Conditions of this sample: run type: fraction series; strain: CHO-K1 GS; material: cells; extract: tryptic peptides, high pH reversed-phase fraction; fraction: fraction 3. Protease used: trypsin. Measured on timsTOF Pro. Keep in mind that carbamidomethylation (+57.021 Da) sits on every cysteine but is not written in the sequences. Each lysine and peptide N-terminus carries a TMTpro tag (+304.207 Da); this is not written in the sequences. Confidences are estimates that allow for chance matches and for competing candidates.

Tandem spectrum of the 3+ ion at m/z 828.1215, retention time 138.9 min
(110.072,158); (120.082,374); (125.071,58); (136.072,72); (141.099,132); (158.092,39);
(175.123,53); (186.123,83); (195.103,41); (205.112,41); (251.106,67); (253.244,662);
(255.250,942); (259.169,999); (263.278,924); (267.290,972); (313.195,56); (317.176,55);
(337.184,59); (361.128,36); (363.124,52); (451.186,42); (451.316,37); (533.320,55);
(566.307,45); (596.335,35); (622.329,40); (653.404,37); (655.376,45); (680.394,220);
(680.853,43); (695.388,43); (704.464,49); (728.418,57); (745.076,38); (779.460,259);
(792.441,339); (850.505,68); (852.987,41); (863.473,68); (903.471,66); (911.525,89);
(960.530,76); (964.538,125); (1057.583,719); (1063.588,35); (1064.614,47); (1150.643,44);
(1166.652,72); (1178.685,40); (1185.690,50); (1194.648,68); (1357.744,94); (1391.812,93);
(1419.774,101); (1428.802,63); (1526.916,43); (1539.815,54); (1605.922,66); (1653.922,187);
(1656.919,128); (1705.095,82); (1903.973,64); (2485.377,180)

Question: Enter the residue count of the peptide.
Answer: The peptide has 17 residues.

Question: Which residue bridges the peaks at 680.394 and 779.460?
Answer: The spacing of 99.066 matches valine (V), whose residue mass is 99.068.

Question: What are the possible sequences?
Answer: DLFVANVQSFPPAPEDK
Confidence: 0.99

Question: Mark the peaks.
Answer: y1 at 451.316, y3 at 695.388, y4 at 792.441, y5 at 863.473, y6 at 960.530, y7 at 1057.583, b2 at 533.320, b3 at 680.394, b4 at 779.460, b5 at 850.505, b6 at 964.538, F immonium at 120.082

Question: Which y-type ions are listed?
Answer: y1, y3, y4, y5, y6 and y7.

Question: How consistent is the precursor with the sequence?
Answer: Referenced to the computed m/z of 828.1206, the error is +1.0 ppm.